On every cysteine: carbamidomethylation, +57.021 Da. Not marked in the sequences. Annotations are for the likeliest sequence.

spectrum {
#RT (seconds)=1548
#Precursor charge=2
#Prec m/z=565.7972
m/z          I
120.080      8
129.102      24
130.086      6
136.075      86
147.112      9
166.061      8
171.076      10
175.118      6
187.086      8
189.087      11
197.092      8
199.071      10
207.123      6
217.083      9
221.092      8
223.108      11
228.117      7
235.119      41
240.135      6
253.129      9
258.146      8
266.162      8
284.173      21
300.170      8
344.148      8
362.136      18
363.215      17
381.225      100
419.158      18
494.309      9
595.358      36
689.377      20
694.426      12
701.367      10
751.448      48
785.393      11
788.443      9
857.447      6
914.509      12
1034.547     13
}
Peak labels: y1 +K = 147.112; y2 +H = 284.173; y3 +P = 381.225; y4 +L = 494.309; y5 +T = 595.358; y6 +V = 694.426; y7 +G = 751.448; y8 +Y = 914.509; b2 +ES = 217.083; y1-H2O = 129.102; y1-NH3 = 130.086; y2-H2O = 266.162; y3-H2O = 363.215; b2-H2O = 199.071; b3-H2O = 362.136; b4-H2O = 419.158; a2 = 189.087; internal PH-CO = 207.123; internal YG = 221.092; internal PH = 235.119; internal GVT-H2O = 240.135; internal GVT = 258.146; immonium Y = 136.075
Possible identities:
- ESYGVTLPHK, probability 99%
Formula: C51H79N13O16
Precursor error: +2.7 ppm
Intensity explained: 76%
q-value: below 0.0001
From protein: OCIA domain-containing protein 1 (Ociad1, Q9CRD0)
Protein positions: 210-219
Organism: Mus musculus
Observed mass: 1129.580 Da

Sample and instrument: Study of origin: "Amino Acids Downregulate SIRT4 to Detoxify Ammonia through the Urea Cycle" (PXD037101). Sampled organism(s): Mus musculus. Digestion enzyme: trypsin. The measurements used Orbitrap Fusion Lumos as the mass spectrometer and HCD for fragmentation.